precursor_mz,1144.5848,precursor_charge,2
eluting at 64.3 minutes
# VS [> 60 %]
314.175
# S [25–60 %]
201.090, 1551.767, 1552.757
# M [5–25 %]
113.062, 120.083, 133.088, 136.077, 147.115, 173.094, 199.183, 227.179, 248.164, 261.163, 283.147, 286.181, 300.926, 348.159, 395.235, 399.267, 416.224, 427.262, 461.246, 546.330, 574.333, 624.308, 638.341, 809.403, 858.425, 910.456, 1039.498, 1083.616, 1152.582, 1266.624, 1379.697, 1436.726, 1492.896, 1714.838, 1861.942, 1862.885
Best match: AELIFYN[Deamidated]GLNLETGNGWFTK
Reliability: 0.99
Lower-ranked matches: none close
Bond coverage: 16 of 19
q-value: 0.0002
Source protein: Metal ABC transporter substrate-binding protein (BTBSAS_40079, A0A1D2LM45)
Position in protein: 89-108
Peak labels: 120.083 immonium F; 136.077 immonium Y; 147.115 y1+; 173.094 a2+; 199.183 internal-LI-CO; 201.090 b2+; 227.179 internal-LI; 248.164 y2+; 261.163 internal-IF; 286.181 a3+; 314.175 b3+; 395.235 y3+; 399.267 a4+; 427.262 b4+; 574.333 b5+; 638.341 y5+; 809.403 y7+; 910.456 y8+; 1039.498 y9+; 1152.582 y10+; 1266.624 y11+; 1379.697 y12+; 1436.726 y13+; 1551.767 y14+; 1552.757 y14+ iso1; 1714.838 y15+

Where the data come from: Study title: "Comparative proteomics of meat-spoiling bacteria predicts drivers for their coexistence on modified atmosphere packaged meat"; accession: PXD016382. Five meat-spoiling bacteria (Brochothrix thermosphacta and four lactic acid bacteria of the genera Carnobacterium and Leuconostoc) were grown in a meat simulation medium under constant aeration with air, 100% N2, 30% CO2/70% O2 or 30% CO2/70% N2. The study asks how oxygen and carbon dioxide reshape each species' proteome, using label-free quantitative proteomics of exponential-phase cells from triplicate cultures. The peptides come from proteins digested with trypsin. Precursors were fragmented using HCD; instrument: Q Exactive HF-X.